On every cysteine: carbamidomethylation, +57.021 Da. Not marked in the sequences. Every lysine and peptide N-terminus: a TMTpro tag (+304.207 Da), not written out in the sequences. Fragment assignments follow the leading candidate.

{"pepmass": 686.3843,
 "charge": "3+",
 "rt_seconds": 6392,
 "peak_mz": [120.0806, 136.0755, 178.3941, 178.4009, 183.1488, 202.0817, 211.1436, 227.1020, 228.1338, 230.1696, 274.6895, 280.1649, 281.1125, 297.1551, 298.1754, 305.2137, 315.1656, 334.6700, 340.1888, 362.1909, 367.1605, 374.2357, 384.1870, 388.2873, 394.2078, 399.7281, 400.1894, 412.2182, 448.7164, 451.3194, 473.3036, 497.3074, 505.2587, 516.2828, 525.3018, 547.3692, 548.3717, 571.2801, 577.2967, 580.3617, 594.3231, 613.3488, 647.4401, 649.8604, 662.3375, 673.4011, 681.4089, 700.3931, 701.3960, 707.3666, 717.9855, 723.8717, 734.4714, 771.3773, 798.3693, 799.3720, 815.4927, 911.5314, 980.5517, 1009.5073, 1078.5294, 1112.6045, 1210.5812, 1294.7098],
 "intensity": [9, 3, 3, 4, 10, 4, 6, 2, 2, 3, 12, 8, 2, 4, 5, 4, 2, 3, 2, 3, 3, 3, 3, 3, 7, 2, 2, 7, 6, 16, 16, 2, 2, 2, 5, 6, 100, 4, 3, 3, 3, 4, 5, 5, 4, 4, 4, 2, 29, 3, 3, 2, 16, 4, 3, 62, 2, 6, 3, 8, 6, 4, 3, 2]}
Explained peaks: y(1) +K 451.3194; y(2) +P 548.3717; y(2)^2 274.6895; y(3) +V 647.4401; y(4) +S 734.4714; b(2) +S(ph)V 571.2801; b(4) +PM 799.3720; b(6) +PL 1009.5073; b(8) +SN 1210.5812; b(2)-H3PO4 473.3036; b(4)-H3PO4 701.3960; b(6)-H3PO4 911.5314; b(7)-H2O 1078.5294; b(8)-H3PO4 1112.6045; a(4) 771.3773; int. PL-CO 183.1488; int. SN 202.0817; int. PL 211.1436; int. NI 228.1338; int. PLS-H2O 280.1649; int. LSN-H2O 297.1551; int. PLS 298.1754; int. LSN 315.1656; int. PLSN 412.2182; int. PLSNI 525.3018; cleaved tag 305.2137
Peptide call: S(ph)VPMPLSNISVPK (99%)
PTMs: phosphorylation on S1
Formula: C77[13C]14H156N17[15N]4O27PS
Precursor mass error: +1.1 ppm
Explained intensity: 74%
Bonds covered: 8 of 12
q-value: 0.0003
Protein: Glucocorticoid-induced transcript 1 protein (GLCCI1, Q86VQ1)
Species: Homo sapiens
Measured neutral mass: 2056.131 Da

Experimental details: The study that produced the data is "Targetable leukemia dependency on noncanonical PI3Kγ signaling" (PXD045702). Sample: Homo sapiens. Sample details: extract: phosphopeptide enrichment (Fe-NTA). The protein sample was treated with trypsin for digestion. MS2 spectra: HCD, acquired on Orbitrap Fusion Lumos.